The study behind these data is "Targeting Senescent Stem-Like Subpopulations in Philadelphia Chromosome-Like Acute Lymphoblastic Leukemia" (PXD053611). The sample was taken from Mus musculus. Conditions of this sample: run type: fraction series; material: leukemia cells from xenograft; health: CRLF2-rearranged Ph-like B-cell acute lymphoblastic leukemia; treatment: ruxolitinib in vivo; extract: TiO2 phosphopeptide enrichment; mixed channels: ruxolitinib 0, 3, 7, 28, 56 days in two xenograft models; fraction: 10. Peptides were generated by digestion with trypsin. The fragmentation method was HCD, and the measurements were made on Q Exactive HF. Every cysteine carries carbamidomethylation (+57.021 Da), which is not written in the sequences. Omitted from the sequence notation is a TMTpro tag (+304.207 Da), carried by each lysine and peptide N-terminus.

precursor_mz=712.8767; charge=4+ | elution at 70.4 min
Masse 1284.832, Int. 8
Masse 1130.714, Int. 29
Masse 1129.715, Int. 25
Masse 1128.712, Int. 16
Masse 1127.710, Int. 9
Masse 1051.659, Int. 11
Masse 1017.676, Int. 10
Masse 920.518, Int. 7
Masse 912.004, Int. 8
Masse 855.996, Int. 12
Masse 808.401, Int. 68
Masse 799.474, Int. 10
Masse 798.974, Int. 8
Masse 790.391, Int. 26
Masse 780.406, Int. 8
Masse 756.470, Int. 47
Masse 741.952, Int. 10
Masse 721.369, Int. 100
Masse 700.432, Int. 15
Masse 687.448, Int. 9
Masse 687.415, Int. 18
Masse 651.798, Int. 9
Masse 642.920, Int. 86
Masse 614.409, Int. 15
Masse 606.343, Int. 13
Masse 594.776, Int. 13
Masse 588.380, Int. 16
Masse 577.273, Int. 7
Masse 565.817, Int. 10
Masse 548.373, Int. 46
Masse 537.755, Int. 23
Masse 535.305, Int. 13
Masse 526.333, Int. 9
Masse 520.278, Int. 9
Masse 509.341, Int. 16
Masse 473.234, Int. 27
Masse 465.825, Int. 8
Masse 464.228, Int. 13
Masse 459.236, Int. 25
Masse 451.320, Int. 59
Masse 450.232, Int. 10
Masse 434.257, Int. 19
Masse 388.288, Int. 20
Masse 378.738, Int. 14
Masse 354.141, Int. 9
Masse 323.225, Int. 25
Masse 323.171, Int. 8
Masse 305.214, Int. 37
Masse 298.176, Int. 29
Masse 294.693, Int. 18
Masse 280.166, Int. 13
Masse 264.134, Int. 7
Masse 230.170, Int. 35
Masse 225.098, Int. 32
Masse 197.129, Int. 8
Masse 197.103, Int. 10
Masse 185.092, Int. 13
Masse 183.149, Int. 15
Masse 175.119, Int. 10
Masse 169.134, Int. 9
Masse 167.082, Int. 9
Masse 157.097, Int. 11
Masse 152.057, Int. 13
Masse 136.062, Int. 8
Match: ETSDSHENNMDGPISLIRPK (strong, 90%)
Formula: C108[13C]14H200N30[15N]4O41S | Monoisotopic mass: 2847.4682 Da | Error: +3.3 ppm | Matched intensity: 31% | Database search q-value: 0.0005 | Protein: Zinc finger protein Helios (Ikzf2, P81183) | Protein positions: 371-390 | Species: Mus musculus | Observed mass: 2847.478 Da
Peaks accounted for: internal PIS-H2O 280.166 | internal PIS 298.176 | intact tag 305.214 | internal SHE 354.141 | b1 434.257 | y1 451.320 | y5²⁺ 465.825 | y6²⁺ 509.341 | b2 535.305 | y2 548.373 | y8²⁺ 614.409 | y9²⁺ 642.920 | y3-NH3 687.448 | y10²⁺ 700.432 | y6 1017.676 | y9 1284.832